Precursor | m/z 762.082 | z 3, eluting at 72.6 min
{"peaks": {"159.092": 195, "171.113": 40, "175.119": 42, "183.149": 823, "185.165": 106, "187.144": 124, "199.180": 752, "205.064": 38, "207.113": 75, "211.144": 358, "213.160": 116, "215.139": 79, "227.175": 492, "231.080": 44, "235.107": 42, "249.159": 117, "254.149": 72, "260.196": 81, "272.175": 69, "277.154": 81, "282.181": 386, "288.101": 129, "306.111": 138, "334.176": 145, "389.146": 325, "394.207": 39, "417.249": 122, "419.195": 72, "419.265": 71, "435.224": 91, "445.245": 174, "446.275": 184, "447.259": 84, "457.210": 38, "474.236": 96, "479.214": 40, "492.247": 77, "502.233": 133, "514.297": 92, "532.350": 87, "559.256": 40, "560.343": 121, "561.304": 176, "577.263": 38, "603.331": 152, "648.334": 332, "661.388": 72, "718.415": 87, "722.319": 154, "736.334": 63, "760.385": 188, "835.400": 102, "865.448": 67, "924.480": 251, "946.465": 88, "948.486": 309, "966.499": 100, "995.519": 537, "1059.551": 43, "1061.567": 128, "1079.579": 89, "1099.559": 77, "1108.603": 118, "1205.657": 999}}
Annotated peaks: 260.196 y2, 446.275 y3, 561.304 y4, 648.334 y5, 924.480 y7, 995.519 y8, 1108.603 y9, 1205.657 y10, 603.331 y10 2+, 227.175 b2, 447.259 b4, 560.343 b5, 661.388 b6, 718.415 b7, 865.448 b8, 966.499 b9, 1079.579 b10, 948.486 b9-H2O, 1061.567 b10-H2O, 199.180 a2, 419.265 a4, 532.350 a5, 171.113 int. GL, 183.149 int. IP-CO, 187.144 int. LT-CO, 205.064 int. GM(ox), 207.113 int. AY-CO, 211.144 int. IP, 215.139 int. LT, 235.107 int. AY, 249.159 int. LY-CO, 277.154 int. LY, 282.181 int. PIA, 288.101 int. TGM(ox)-H2O, 306.111 int. TGM(ox), 334.176 int. LYG, 389.146 int. SDW, 419.195 int. LTGM(ox), 435.224 int. YGLT, 445.245 int. PIAY, 479.214 int. YLSD, 502.233 int. LSDW, 159.092 immonium W
What it could be:
  LLYGLTGM(ox)TIPIAYLSDWLK, 0.99
Modifications: oxidation on M8
Formula: C109H170N22O29S
Theoretical neutral mass: 2283.2225 Da
Matched intensity: 84%
Bond coverage: 15 of 19
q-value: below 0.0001
Organism: Aliivibrio salmonicida
Measured neutral mass: 2283.224 Da
Residues the ladder does not order: Y3-G4, Y14-L15, L19-K20

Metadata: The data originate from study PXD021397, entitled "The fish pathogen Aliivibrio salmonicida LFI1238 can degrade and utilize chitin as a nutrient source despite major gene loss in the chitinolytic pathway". The sample is from Aliivibrio salmonicida LFI1238. Conditions of this sample: strain: LFI1238; medium: minimal medium with 1% beta-chitin as sole carbon source; time: mid-exponential phase. The peptides come from proteins digested with trypsin. Fragmentation by HCD; spectra measured on Q Exactive.